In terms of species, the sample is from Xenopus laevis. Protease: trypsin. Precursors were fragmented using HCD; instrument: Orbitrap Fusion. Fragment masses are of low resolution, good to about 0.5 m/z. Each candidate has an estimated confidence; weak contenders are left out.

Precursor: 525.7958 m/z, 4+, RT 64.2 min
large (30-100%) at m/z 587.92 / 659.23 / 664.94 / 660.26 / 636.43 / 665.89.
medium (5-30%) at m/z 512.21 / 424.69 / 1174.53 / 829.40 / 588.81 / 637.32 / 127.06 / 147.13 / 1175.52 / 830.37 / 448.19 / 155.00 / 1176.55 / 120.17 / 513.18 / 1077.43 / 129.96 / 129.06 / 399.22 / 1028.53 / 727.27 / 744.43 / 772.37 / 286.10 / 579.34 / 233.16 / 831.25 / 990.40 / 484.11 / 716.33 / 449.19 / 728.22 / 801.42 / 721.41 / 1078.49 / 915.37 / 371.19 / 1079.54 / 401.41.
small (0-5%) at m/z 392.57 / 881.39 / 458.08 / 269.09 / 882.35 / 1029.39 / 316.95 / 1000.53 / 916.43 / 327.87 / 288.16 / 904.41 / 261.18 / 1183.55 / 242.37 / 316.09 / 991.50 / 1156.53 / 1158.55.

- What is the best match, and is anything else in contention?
  ERIIFIGPPSSAIRDMGIK (98%)

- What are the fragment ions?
  immonium F (120.17); y1-H2O (129.06); y1-NH3 (129.96); y1 (147.13); b2-NH3 (269.09); b2 (286.10); a3 (371.19); b3 (399.22); y12+++ (424.69); y4 (448.19); b4 or b9++ (512.21); y11++ (587.92); y12++ (636.43); b5 (659.23); y13++ (664.94); y14++ (721.41); a6 (744.43); b6 (772.37); a7 (801.42); b7 (829.40); y9 (990.40); y9 iso1 (991.50); y10 (1077.43); y10 iso1 (1078.49); y11-H2O (1156.53); y11 (1174.53); y11 iso1 (1175.52)

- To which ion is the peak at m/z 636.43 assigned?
  Peak m/z 636.43 -> y12++: the last 12 residues (PPSSAIRDMGIK), charge 2+.

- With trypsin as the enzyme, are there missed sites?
  n = 2; after R2 and R14.

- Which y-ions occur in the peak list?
  y1, y4, y9, y10, y11, y12, y13 and y14.

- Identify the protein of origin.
  Methylcrotonoyl-CoA carboxylase subunit alpha, mitochondrial (mccc1.S, Q6GMB7), residues 139 to 157 (not unique: other genes encoding it, 1).